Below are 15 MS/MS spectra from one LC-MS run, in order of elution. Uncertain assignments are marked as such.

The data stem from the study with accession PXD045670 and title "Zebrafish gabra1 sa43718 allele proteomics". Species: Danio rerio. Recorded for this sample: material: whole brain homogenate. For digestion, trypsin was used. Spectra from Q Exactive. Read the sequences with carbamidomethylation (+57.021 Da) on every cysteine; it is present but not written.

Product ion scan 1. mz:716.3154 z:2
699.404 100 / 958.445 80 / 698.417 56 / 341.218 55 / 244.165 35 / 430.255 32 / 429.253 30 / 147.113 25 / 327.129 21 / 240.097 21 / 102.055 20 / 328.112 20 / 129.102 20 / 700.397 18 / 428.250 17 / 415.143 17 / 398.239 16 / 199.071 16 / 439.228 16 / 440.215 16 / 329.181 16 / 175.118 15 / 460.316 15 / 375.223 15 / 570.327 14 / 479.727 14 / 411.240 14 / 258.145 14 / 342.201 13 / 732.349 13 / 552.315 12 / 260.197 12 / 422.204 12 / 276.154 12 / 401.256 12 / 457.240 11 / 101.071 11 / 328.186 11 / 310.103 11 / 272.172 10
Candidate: ESEQPEGDNAEVK, strong, 85%
Theoretical neutral mass: 1430.6161 Da; Intensity explained: 28%; Residues whose order the peaks leave open: E1-Q4, P5-E6, G7-A10, E11-V12
Assignments: 101.07 -> immonium Q, 102.06 -> a1, 129.10 -> y1-H2O, 147.11 -> y1, 199.07 -> b2-H2O, 328.11 -> b3-H2O, 375.22 -> y3, 428.25 -> y4-H2O, 479.73 -> y9²⁺, 732.35 -> y7, 958.45 -> y9

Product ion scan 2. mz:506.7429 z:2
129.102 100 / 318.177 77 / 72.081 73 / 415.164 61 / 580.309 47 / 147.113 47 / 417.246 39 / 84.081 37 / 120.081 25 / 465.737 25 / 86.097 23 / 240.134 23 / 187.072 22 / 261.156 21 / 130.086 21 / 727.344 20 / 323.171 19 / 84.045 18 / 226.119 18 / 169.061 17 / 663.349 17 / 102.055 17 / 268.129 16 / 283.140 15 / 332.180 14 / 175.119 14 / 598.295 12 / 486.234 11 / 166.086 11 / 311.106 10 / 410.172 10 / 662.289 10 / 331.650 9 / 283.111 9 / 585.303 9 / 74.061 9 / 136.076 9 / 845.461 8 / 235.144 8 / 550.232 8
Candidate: EGVM[+15.9949]YVGNK, very strong, 99%
Theoretical neutral mass: 1011.4695 Da; Intensity explained: 72%; Residues whose order the peaks leave open: E1-G2
Assignments: 72.08 -> immonium V, 84.05 -> immonium E-H2O, 84.08 -> immonium K-NH3, 102.06 -> a1, 129.10 -> y1-H2O, 130.09 -> y1-NH3, 136.08 -> immonium Y, 147.11 -> y1, 169.06 -> b2-H2O, 187.07 -> b2, 261.16 -> y2, 268.13 -> b3-H2O, 283.11 -> int(M[+15.9949]Y-CO), 311.11 -> int(M[+15.9949]Y), 318.18 -> y3, 410.17 -> int(VM[+15.9949]Y), 415.16 -> b4-H2O, 417.25 -> y4, 580.31 -> y5, 663.35 -> y6-CH4SO, 727.34 -> y6

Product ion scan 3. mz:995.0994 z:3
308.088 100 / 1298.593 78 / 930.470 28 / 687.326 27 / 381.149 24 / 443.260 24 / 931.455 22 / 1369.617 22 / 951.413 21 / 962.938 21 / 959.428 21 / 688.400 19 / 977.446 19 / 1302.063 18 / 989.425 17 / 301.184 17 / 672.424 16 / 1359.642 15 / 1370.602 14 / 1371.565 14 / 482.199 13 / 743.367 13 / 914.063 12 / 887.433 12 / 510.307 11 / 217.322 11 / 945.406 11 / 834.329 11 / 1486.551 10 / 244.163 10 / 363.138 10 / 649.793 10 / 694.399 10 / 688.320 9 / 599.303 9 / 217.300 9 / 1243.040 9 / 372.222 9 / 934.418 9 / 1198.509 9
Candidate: DQHTEDTTGEEQDKAPNQTDQGDAAGPK, strong, 90%
Theoretical neutral mass: 2982.2711 Da; Intensity explained: 46%; Residues whose order the peaks leave open: D1-Q2, E5-D13, P16-Q18, T19-D20, Q21-D23, P27-K28
Assignments: 244.16 -> y2, 301.18 -> y3, 363.14 -> b3-H2O, 372.22 -> y4, 381.15 -> b3, 443.26 -> y5, 482.20 -> b4, 649.79 -> y13²⁺, 743.37 -> y8, 834.33 -> b15-H2O²⁺, 914.06 -> y26³⁺, 959.43 -> y10, 989.43 -> prec-NH3³⁺, 1243.04 -> y24-NH3²⁺, 1298.59 -> y13, 1302.06 -> y25²⁺, 1369.62 -> y14, 1370.60 -> y26²⁺, 1486.55 -> b13

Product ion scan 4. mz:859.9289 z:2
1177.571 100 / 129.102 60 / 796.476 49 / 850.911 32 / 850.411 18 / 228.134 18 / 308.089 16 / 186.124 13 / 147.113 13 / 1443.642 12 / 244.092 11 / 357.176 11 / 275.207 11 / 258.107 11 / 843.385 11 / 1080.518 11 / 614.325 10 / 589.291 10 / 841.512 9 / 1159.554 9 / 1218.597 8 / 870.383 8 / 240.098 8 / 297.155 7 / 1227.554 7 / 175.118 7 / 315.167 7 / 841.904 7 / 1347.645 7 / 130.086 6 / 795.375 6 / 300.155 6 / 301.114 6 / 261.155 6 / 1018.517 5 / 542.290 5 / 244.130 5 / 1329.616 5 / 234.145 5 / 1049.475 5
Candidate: INEGKPPLYQEDTSK, strong, 90%
Theoretical neutral mass: 1717.8523 Da; Intensity explained: 57%; Residues whose order the peaks leave open: I1-N2, G4-K5, P7-L8, Y9-T13
Assignments: 129.10 -> y1-H2O, 130.09 -> y1-NH3, 147.11 -> y1, 186.12 -> int(GK), 228.13 -> b2, 234.15 -> y2, 240.10 -> int(QE-H2O), 244.09 -> int(NE), 258.11 -> int(QE), 297.16 -> int(EGK-H2O), 301.11 -> int(NEG), 315.17 -> int(EGK), 357.18 -> b3, 542.29 -> b5, 589.29 -> y10²⁺, 870.38 -> y7, 1080.52 -> y9, 1159.55 -> y10-H2O, 1177.57 -> y10

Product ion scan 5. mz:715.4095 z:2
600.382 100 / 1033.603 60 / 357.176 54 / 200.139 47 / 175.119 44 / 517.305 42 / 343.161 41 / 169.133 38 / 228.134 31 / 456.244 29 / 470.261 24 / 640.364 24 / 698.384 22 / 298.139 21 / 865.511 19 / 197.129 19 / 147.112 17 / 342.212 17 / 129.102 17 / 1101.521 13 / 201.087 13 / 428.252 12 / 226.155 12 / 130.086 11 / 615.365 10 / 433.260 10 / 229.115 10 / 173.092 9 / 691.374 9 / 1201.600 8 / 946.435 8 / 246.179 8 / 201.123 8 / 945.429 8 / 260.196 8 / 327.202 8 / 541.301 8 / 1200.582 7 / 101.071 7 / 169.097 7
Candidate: AEPVPAPKPEAPVK, very strong, 99%
Theoretical neutral mass: 1428.7977 Da; Intensity explained: 31%; Residues whose order the peaks leave open: A1-E2, P5-A6, P7-K8, P9-P12
Assignments: 129.10 -> y1-H2O, 130.09 -> y1-NH3, 147.11 -> y1, 173.09 -> a2, 201.09 -> b2, 246.18 -> y2, 298.14 -> b3, 433.26 -> y8²⁺, 517.31 -> y10²⁺, 615.37 -> y12²⁺, 640.36 -> y6, 865.51 -> y8, 1033.60 -> y10

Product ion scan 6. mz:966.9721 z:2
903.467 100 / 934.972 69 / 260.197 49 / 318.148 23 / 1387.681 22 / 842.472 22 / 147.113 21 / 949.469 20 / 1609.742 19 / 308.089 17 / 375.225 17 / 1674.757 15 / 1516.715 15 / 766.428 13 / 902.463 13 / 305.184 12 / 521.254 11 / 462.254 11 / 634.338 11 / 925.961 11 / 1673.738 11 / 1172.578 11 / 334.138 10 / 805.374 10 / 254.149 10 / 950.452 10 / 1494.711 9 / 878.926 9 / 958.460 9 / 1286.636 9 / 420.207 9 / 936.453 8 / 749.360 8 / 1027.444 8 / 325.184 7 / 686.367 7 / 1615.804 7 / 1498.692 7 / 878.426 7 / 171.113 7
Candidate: IGM[+15.9949]VETNSQDRPVDDIK, very strong, 99%
Theoretical neutral mass: 1931.9259 Da; Intensity explained: 52%; Residues whose order the peaks leave open: I1-G2, S8-D10, P12-D14
Assignments: 147.11 -> y1, 171.11 -> b2, 254.15 -> b3-CH4SO, 260.20 -> y2, 318.15 -> b3, 375.23 -> y3, 686.37 -> y6, 842.47 -> y7, 934.97 -> prec-CH4SO²⁺, 958.46 -> prec-NH3²⁺, 1172.58 -> y10, 1286.64 -> y11, 1387.68 -> y12, 1494.71 -> b14-CH4SO, 1498.69 -> y13-H2O, 1516.72 -> y13, 1609.74 -> b15-CH4SO, 1615.80 -> y14, 1673.74 -> b15

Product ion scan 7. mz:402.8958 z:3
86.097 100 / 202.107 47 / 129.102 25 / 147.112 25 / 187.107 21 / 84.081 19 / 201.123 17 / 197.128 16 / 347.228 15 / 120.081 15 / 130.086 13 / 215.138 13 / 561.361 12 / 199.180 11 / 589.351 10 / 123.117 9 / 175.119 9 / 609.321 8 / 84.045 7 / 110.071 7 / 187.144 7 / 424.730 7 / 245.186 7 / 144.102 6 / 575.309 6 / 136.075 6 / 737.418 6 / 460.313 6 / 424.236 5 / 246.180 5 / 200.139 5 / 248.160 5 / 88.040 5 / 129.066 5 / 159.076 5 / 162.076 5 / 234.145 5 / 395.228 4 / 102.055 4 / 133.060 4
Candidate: ILDQKVDFTK, very strong, 99%
Theoretical neutral mass: 1205.6656 Da; Intensity explained: 50%; Residues whose order the peaks leave open: I1-Q4, V6-D7
Assignments: 84.05 -> immonium Q-NH3, 84.08 -> immonium K-NH3, 86.10 -> immonium L/I, 88.04 -> immonium D, 120.08 -> immonium F, 129.10 -> y1-H2O, 130.09 -> y1-NH3, 147.11 -> y1, 199.18 -> a2, 248.16 -> y2, 395.23 -> y3, 424.24 -> y7-H2O²⁺, 424.73 -> y7-NH3²⁺, 609.32 -> y5, 737.42 -> y6

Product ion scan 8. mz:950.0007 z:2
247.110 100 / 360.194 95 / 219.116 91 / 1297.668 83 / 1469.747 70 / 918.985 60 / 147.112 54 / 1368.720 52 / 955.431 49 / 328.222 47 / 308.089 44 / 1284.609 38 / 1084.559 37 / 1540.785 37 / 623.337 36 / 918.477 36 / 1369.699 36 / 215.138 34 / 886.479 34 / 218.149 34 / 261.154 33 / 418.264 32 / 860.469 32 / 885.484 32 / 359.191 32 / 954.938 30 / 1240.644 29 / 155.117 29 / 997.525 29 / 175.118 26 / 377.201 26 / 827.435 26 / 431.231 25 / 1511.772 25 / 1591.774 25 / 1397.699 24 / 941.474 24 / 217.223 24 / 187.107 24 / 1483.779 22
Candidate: SELGQLRQENELLQNK, moderate, 80%
Assignments: 147.11 -> y1, 261.15 -> y2, 941.47 -> prec-NH3²⁺, 1284.61 -> b11, 1369.70 -> a12, 1397.70 -> b12

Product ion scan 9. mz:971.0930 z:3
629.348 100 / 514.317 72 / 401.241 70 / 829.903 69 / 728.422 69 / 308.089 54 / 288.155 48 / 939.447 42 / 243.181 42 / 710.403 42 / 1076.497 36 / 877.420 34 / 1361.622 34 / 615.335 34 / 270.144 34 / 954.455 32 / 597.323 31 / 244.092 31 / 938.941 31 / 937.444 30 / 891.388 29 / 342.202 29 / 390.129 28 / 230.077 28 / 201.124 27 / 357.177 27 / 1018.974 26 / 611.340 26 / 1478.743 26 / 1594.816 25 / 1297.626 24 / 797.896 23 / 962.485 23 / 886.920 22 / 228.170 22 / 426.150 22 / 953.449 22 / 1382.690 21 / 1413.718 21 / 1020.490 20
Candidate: NDQDTWDYTNPSLGTQDM[+15.9949]NANPNKR, strong, 90%
Theoretical neutral mass: 2910.2475 Da; Intensity explained: 26%; Residues whose order the peaks leave open: N1-D2, Q3-W6, P11-L13, G14-N21, P22-R25
Assignments: 230.08 -> b2, 514.32 -> y4, 797.90 -> y15-CH4SO²⁺, 829.90 -> y15²⁺, 886.92 -> y16²⁺, 937.44 -> y17²⁺, 1018.97 -> y18²⁺, 1076.50 -> y19²⁺, 1297.63 -> y12-CH4SO, 1361.62 -> y12

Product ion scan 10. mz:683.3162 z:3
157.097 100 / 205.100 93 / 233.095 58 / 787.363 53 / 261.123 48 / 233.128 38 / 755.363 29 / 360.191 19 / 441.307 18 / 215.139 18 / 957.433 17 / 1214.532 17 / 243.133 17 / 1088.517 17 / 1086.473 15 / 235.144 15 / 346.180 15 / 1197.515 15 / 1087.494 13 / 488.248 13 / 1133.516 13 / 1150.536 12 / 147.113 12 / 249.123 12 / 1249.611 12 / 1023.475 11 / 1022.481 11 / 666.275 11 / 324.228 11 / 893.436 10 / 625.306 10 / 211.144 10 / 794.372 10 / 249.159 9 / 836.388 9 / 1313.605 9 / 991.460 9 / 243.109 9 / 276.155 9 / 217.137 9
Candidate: TMLEPYVQEYKDQM[+15.9949]EK, very strong, 99%
Theoretical neutral mass: 2046.9278 Da; Intensity explained: 53%; Residues whose order the peaks leave open: T1-M2, P5-Y6, D12-M14
Assignments: 147.11 -> y1, 205.10 -> a2, 233.10 -> b2, 276.16 -> y2, 346.18 -> b3, 360.19 -> int(PYV), 488.25 -> int(PYVQ), 666.28 -> y5, 755.36 -> y12-CH4SO²⁺, 787.36 -> y12²⁺, 794.37 -> y6, 893.44 -> y7-CH4SO, 957.43 -> y7, 1022.48 -> y8-CH4SO, 1086.47 -> y8, 1150.54 -> y9-CH4SO, 1197.52 -> y9-NH3, 1214.53 -> y9, 1249.61 -> y10-CH4SO, 1313.61 -> y10

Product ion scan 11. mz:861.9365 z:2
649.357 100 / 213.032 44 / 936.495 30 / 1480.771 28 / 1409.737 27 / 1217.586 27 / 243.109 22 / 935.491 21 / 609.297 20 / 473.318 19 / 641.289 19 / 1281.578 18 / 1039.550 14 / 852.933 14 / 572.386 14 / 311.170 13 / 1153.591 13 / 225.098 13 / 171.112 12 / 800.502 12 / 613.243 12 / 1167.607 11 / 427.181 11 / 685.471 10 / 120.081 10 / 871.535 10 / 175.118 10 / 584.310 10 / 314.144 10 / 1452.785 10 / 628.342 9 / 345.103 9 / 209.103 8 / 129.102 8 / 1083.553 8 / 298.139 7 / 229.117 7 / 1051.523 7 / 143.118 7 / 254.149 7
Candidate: AQALREELQQLEAHS, strong, 90%
Theoretical neutral mass: 1721.8697 Da; Intensity explained: 24%; Residues whose order the peaks leave open: A1-Q9, L11-E12, H14-S15
Assignments: 225.10 -> y2-H2O, 243.11 -> y2, 314.14 -> y3, 584.31 -> b10²⁺, 852.93 -> prec-H2O²⁺, 1039.55 -> b9, 1167.61 -> b10, 1409.74 -> b12, 1452.79 -> a13, 1480.77 -> b13

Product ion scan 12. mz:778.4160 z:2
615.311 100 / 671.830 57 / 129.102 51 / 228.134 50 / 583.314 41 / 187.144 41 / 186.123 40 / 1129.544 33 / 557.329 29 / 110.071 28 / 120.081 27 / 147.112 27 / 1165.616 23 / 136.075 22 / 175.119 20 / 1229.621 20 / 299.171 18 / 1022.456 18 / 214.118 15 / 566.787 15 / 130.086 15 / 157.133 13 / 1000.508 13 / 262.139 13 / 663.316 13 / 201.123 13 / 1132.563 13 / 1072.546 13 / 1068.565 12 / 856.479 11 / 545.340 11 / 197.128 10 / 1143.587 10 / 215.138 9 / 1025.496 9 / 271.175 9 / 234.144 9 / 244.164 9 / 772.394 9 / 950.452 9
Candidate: INVPPDM[+15.9949]LDIVSAR, strong, 90%
Theoretical neutral mass: 1554.8076 Da; Intensity explained: 34%; Residues whose order the peaks leave open: I1-N2, P5-D9, I10-A13
Assignments: 175.12 -> y1, 228.13 -> b2, 545.34 -> y5, 566.79 -> y10²⁺, 583.31 -> y11-CH4SO²⁺, 615.31 -> y11²⁺, 1068.57 -> y10-CH4SO, 1132.56 -> y10, 1165.62 -> y11-CH4SO, 1229.62 -> y11

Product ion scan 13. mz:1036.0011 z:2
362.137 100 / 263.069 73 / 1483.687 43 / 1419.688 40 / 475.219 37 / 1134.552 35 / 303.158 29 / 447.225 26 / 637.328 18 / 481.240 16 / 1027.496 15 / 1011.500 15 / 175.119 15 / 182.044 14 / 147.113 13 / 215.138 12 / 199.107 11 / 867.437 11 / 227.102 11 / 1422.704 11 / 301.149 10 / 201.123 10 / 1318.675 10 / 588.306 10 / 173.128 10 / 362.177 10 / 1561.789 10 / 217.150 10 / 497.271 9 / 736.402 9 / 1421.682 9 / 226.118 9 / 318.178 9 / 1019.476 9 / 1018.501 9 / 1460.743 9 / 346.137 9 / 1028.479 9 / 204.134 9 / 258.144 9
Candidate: DM[+15.9949]VILPEM[+15.9949]VGSMVGVYNGK, strong, 95%
Theoretical neutral mass: 2069.9836 Da; Intensity explained: 65%; Residues whose order the peaks leave open: D1-M2, P6-V9, G10-S11, G14-V15
Assignments: 147.11 -> y1, 199.11 -> int(PE-CO), 204.13 -> y2, 227.10 -> int(PE), 263.07 -> b2, 301.15 -> y3-NH3, 318.18 -> y3, 362.14 -> b3, 447.23 -> a4, 475.22 -> b4, 481.24 -> y4, 588.31 -> b5, 637.33 -> y6, 736.40 -> y7, 867.44 -> y8, 1011.50 -> y10, 1027.50 -> prec-NH3²⁺, 1419.69 -> y14-CH4SO, 1483.69 -> y14

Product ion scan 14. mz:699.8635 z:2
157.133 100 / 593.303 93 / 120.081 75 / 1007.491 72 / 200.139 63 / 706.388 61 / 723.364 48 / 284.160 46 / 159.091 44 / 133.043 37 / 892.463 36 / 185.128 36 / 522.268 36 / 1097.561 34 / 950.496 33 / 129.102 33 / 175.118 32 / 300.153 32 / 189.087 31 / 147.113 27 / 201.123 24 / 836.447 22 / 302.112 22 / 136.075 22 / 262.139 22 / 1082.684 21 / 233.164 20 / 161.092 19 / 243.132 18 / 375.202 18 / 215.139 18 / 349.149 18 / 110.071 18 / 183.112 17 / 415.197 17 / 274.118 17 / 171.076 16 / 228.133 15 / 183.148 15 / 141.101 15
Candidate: TSLFNLSNFIDK, strong, 90%
Theoretical neutral mass: 1397.7191 Da; Intensity explained: 33%; Residues whose order the peaks leave open: T1-S2, S7-I10
Assignments: 120.08 -> immonium F, 129.10 -> y1-H2O, 147.11 -> y1, 161.09 -> a2, 171.08 -> b2-H2O, 189.09 -> b2, 262.14 -> y2, 284.16 -> b3-H2O, 349.15 -> int(SNF), 375.20 -> int(LFN), 723.36 -> y6, 836.45 -> y7, 950.50 -> y8, 1097.56 -> y9

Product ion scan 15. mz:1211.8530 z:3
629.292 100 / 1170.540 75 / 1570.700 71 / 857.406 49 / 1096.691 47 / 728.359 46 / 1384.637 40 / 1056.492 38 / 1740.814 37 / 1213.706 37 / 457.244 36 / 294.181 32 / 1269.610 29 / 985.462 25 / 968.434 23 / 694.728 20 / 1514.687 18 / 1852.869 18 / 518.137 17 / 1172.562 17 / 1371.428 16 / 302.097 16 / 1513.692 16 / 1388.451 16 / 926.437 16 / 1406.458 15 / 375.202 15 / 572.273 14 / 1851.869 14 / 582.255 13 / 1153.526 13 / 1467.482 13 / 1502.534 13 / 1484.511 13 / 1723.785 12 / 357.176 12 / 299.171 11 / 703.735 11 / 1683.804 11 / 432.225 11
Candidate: DDDGDQDNSDNNTIFVQGLGEDVNAQEVGDYFK, very strong, 99%
Theoretical neutral mass: 3632.5299 Da; Intensity explained: 75%; Residues whose order the peaks leave open: D1-D5, Q6-T13, I14-Q17, G18-L19, F32-K33
Assignments: 294.18 -> y2, 299.17 -> int(QGL), 302.10 -> int(GED), 357.18 -> int(QEV), 375.20 -> int(FVQ), 432.23 -> int(FVQG), 457.24 -> y3, 518.14 -> b5, 572.27 -> y4, 629.29 -> y5, 728.36 -> y6, 857.41 -> y7, 968.43 -> y8-NH3, 985.46 -> y8, 1056.49 -> y9, 1153.53 -> y10-NH3, 1170.54 -> y10, 1269.61 -> y11, 1384.64 -> y12, 1388.45 -> b13-H2O, 1406.46 -> b13, 1513.69 -> y13, 1514.69 -> y13 iso1, 1570.70 -> y14, 1723.79 -> y16-NH3, 1740.81 -> y16